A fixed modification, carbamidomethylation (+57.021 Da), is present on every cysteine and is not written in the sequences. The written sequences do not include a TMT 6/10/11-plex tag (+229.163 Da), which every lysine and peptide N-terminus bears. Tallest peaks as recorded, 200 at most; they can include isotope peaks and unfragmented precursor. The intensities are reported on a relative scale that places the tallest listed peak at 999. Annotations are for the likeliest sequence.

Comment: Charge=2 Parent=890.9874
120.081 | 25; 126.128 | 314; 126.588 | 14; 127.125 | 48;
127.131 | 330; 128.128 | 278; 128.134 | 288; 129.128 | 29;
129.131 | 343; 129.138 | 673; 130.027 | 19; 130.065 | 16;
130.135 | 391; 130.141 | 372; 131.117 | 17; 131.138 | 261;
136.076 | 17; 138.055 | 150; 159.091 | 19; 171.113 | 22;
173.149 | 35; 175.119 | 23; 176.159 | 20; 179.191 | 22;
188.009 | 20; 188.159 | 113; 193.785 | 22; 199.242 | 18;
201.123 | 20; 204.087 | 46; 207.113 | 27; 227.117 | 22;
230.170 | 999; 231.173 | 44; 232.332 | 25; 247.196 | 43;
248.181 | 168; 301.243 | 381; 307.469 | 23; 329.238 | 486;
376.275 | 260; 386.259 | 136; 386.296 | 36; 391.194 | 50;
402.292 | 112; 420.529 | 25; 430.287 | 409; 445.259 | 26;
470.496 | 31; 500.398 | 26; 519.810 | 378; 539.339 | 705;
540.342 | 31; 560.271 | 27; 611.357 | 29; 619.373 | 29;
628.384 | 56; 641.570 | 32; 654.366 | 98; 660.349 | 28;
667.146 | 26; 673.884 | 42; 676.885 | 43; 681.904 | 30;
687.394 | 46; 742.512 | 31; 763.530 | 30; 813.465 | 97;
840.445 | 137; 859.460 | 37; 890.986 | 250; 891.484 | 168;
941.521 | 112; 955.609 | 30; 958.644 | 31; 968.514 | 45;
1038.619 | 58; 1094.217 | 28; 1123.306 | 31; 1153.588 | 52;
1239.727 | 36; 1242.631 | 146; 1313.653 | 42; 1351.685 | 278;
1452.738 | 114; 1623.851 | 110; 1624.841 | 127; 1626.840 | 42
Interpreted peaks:
376.275  y1
539.339  y2
654.366  y3
840.445  y4
1153.588  y7
1351.685  y9
1452.738  y10
329.238  b1
430.287  b2
628.384  b4
813.465  b6
941.521  b7
1242.631  b9
301.243  a1
402.292  a2
890.986  prec++
136.076  imm. Y
159.091  imm. W
230.170  whole tag
126.128  reporter
127.125  reporter
127.131  reporter
128.128  reporter
128.134  reporter
129.128  reporter
129.131  reporter
129.138  reporter
130.135  reporter
130.141  reporter
131.138  reporter
231.173  whole tag iso1
540.342  y2 iso1
891.484  prec++ iso1
Suggested sequence: VTPTANQWDYK [99%]
Modified residues: only the fixed ones
Error: +2.3 ppm
Explained intensity: 76%
Backbone bonds with an ion: 8 of 10
Protein match: Inositol 1,4,5-trisphosphate-gated calcium channel ITPR3 (ITPR3, Q14573)
Residues: 1579-1589
Residues whose order the peaks leave open: P3-T4, A5-N6

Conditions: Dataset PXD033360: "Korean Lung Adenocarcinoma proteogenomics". The sample material stems from Homo sapiens. Conditions of this sample: material: lung tissue; clinical group: never-smoker lung adenocarcinoma without EGFR or ALK alteration; extract: tryptic peptides, high-pH reversed-phase fraction, global proteome; fraction: 2. The digestion used trypsin. Run on Q Exactive, fragmented with HCD.